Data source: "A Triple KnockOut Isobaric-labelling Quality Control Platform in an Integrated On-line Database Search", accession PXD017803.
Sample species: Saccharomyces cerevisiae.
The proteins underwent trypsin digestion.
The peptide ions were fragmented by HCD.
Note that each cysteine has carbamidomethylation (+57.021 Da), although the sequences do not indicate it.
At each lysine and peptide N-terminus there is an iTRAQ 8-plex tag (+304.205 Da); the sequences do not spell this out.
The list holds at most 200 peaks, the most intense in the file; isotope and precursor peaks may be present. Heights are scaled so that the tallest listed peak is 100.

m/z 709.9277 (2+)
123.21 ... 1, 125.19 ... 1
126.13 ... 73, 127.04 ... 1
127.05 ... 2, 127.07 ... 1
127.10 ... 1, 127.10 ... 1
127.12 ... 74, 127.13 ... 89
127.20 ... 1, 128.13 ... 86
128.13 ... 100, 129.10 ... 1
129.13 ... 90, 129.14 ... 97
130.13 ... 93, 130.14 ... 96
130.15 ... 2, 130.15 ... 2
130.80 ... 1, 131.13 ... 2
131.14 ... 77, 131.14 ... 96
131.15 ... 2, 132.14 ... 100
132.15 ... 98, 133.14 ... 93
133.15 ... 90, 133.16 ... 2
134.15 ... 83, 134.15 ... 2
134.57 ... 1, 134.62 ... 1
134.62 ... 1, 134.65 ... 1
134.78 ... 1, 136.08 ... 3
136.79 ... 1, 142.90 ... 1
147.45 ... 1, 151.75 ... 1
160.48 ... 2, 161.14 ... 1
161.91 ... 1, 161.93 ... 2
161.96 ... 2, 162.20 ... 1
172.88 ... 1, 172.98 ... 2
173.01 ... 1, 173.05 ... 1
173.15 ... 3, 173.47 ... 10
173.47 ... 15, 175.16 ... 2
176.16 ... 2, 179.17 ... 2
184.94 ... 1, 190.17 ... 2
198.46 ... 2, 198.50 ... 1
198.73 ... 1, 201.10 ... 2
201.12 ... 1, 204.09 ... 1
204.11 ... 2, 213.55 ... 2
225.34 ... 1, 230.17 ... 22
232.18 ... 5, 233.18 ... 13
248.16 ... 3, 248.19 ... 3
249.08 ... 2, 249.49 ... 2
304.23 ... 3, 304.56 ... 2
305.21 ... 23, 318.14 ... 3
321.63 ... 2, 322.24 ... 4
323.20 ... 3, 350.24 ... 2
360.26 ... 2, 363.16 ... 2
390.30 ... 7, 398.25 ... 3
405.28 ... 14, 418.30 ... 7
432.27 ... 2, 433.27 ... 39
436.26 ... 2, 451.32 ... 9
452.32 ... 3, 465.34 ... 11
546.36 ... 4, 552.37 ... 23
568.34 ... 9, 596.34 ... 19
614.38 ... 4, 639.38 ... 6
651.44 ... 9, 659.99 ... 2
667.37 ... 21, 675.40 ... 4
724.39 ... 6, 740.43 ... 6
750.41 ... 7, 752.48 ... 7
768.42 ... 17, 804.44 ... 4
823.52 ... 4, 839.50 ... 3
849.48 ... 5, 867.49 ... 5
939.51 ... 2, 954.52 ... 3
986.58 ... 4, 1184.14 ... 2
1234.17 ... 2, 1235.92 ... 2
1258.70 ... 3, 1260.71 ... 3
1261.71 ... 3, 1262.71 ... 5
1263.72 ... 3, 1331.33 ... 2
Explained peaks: 305.21: intact tag; 405.28: a1; 433.27: b1; 451.32: y1; 452.32: y1 M+1; 552.37: y2; 667.37: b3; 752.48: y4; 839.50: a5; 849.48: b5-18; 867.49: b5; 986.58: y6
Assignment: QSFLSTK (fairly high)
Elemental formula: C50[13C]14H107N15[15N]2O18; Theoretical neutral mass: 1417.8390 Da; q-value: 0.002; Protein match: Coatomer subunit delta (RET2, P43621); Taxon: Saccharomyces cerevisiae